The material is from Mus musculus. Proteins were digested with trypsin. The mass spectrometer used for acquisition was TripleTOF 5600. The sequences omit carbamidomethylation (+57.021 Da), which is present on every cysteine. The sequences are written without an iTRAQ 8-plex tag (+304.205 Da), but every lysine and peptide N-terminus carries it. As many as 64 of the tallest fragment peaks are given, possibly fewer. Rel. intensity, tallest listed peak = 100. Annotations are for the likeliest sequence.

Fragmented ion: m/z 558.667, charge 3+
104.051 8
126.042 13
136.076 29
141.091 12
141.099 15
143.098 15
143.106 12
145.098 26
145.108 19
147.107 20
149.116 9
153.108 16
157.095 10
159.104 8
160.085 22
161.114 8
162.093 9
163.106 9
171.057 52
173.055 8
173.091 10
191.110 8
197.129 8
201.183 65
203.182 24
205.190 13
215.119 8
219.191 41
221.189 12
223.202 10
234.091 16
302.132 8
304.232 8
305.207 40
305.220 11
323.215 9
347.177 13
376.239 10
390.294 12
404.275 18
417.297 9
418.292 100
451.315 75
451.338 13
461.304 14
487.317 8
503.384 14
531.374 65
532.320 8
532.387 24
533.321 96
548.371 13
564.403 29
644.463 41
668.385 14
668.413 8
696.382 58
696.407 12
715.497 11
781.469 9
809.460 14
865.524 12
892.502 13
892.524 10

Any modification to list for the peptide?
Modifications to report: none.

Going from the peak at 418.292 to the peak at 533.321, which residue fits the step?
gap=115.029; residue=aspartate (D); residue mass=115.027

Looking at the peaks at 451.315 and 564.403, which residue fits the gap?
The gap comes to 113.088. The residue that fits is leucine or isoleucine (L/I), residue mass 113.084.

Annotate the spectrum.
451.315 is y1; 564.403 is y2; 865.524 is y5; 418.292 is b1; 533.321 is b2; 696.382 is b3; 809.460 is b4; 892.502 is b5-H2O; 390.294 is a1; 668.385 is a3; 781.469 is a4; 302.132 is int TAE; 136.076 is Imm-Y

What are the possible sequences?
LDYITAEIK, near certain

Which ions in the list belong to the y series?
y1, y2 and y5.

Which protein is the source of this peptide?
Prefoldin subunit 6 (Pfdn6, Q03958), residues 80 to 88.

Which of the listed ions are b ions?
b1, b2, b3 and b4.